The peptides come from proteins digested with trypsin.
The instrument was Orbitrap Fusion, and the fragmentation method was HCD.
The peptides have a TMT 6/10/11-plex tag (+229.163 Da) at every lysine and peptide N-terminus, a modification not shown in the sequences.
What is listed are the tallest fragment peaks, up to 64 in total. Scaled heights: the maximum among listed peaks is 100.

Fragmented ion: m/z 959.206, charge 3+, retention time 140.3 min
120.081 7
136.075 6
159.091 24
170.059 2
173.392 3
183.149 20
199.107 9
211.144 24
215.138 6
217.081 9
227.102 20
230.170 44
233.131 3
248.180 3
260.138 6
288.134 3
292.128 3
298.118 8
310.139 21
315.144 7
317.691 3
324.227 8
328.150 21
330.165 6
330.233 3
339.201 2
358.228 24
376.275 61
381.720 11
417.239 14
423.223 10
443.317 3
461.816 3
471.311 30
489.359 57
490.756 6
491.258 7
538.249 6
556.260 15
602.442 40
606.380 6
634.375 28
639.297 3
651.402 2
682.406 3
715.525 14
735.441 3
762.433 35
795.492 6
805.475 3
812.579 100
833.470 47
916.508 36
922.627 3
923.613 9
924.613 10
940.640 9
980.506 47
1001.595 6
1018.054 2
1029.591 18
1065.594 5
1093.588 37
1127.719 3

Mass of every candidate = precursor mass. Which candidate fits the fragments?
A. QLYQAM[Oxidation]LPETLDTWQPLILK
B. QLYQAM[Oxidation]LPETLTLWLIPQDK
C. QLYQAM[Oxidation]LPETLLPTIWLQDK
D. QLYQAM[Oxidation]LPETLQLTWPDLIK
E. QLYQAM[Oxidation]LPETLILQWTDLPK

A; QLYQAM[Oxidation]LPETLDTWQPLILK. Matched b and y fragment ions: 13 for A, 8 for B, 8 for C, 10 for D and 8 for E.

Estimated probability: 99%
Peak annotations:
376.275	y1+
489.359	y2+
602.442	y3+
715.525	y4+
812.579	y5+
940.640	y6+
358.228	b1+
471.311	b2+
634.375	b3+
762.433	b4+
833.470	b5+
980.506	b6+
1093.588	b7+
923.613	y6-NH3+
916.508	b6-CH4SO+
1029.591	b7-CH4SO+
330.233	a1+
443.317	a2+
606.380	a3+
805.475	a5+
1065.594	a7+
183.149	internal-LP-CO
199.107	internal-PE-CO
211.144	internal-LP
215.138	internal-TL
217.081	internal-DT
227.102	internal-PE
260.138	internal-TW-CO
288.134	internal-TW
292.128	internal-YQ
310.139	internal-PET-H2O
315.144	internal-WQ
324.227	internal-PLI
328.150	internal-PET
330.165	internal-TLD
339.201	internal-QPL
556.260	internal-PETLD
136.075	imm Y
159.091	imm W
230.170	intact tag
924.613	y6-NH3+ 13C